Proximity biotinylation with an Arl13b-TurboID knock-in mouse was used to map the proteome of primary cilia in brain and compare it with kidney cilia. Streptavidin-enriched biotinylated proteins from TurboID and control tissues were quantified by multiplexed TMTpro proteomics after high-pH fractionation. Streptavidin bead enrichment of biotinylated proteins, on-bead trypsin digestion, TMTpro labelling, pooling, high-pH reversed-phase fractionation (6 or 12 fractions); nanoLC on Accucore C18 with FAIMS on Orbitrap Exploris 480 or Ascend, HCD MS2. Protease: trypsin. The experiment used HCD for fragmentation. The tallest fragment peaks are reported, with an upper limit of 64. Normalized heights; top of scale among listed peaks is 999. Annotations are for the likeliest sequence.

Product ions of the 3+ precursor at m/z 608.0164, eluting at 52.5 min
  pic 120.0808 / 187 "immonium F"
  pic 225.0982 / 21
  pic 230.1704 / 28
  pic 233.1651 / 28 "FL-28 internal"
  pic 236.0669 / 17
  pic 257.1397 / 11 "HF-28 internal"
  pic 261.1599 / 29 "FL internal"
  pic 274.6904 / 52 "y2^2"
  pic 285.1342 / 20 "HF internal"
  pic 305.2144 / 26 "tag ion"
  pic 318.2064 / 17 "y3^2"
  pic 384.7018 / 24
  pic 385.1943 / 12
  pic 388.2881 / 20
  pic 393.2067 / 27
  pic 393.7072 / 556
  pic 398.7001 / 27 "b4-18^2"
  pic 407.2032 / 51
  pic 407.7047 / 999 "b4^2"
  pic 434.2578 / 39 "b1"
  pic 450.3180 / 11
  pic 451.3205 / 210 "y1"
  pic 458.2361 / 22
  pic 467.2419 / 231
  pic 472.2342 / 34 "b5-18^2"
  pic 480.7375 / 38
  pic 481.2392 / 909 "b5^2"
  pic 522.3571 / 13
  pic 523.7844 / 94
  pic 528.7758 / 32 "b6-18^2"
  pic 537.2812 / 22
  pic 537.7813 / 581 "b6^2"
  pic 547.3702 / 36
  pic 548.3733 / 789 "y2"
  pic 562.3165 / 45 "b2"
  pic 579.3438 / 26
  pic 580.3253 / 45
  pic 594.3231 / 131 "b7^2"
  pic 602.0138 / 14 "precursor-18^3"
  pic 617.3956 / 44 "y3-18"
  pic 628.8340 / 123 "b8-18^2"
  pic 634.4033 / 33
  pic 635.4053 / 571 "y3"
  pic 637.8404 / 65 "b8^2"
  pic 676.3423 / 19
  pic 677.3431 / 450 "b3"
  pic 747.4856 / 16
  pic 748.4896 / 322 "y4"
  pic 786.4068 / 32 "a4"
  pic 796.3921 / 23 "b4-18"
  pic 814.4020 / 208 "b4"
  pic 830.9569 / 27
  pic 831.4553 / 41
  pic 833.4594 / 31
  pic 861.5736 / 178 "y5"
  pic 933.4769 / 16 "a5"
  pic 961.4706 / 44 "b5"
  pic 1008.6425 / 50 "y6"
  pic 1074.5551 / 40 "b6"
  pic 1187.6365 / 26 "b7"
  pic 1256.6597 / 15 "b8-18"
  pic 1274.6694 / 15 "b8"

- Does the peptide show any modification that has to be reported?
  Yes. Modification list: a TMTpro tag on the N-terminus and a TMTpro tag on K10.

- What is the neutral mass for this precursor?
  It is 1821.027 Da, since (m/z − 1.00728) × 3 gives that value.

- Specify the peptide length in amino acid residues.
  Peptide length = 10 residues.

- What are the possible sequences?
  [+304.2071]-EQDHFLISPK[+304.2071]
Match probability: 99%

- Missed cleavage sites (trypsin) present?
  Zero.

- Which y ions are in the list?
  y1, y2, y3, y4, y5 and y6.